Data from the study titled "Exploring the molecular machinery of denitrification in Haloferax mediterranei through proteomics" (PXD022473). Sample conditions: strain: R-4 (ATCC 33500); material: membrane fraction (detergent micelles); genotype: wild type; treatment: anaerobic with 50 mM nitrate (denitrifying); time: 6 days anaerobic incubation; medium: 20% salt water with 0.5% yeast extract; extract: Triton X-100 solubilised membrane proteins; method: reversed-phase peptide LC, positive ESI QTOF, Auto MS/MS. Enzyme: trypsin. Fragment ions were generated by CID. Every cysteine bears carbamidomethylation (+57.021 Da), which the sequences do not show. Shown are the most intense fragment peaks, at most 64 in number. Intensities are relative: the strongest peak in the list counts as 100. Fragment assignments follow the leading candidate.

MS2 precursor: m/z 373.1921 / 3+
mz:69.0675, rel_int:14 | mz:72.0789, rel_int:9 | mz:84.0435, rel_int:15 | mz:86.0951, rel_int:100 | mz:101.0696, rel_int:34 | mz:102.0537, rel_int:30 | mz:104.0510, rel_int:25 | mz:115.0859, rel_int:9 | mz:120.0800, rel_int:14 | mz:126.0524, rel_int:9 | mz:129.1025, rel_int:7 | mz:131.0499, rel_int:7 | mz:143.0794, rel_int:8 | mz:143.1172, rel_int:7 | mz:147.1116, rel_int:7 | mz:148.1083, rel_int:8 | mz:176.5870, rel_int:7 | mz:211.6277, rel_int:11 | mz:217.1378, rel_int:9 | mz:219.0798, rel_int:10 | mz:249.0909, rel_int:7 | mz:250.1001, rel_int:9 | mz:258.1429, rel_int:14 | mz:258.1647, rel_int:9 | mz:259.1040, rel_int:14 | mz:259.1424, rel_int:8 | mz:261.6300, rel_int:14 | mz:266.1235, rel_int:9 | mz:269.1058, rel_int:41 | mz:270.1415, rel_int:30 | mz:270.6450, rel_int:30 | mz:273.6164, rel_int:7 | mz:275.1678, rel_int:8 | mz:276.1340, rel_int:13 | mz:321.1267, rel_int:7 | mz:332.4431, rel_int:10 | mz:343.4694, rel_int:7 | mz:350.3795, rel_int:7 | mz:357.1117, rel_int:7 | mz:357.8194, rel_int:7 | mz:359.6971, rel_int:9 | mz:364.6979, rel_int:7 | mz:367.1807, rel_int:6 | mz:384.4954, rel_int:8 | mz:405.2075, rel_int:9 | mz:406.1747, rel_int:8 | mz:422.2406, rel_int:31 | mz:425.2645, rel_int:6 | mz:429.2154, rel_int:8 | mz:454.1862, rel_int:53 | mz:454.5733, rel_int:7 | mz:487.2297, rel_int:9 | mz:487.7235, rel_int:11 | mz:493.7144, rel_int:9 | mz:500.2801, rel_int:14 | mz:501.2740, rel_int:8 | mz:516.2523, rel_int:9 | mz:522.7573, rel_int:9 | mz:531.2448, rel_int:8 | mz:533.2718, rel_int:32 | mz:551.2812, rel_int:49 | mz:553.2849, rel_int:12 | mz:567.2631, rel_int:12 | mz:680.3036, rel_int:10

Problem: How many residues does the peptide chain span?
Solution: It has 9 residues.

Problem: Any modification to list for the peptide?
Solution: No modifications to list.

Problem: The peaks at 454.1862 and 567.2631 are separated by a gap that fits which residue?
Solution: Measured gap 113.0769 versus residue mass 113.0841: a match to leucine or isoleucine (L/I).

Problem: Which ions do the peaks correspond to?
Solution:
147.1116 y1
275.1678 y2
422.2406 y3
211.6277 y3 2+
551.2812 y4
269.1058 b2
454.1862 b4
567.2631 b5
129.1025 y1-H2O
258.1429 y2-NH3
405.2075 y3-NH3
533.2718 y4-H2O
126.0524 b2-H2O 2+
219.0798 b4-NH3 2+
367.1807 p-H2O 3+
266.1235 internal-HQ
276.1340 internal-FQ
84.0435 imm E-H2O
86.0951 imm L/I
101.0696 imm Q
102.0537 imm E
104.0510 imm M
120.0800 imm F

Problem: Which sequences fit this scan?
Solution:
1) MHQGIEFQK (prob. 90%)

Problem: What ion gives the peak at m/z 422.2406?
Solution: The m/z 422.2406 peak is y3, meaning the last 3 residues (FQK), charge 1+.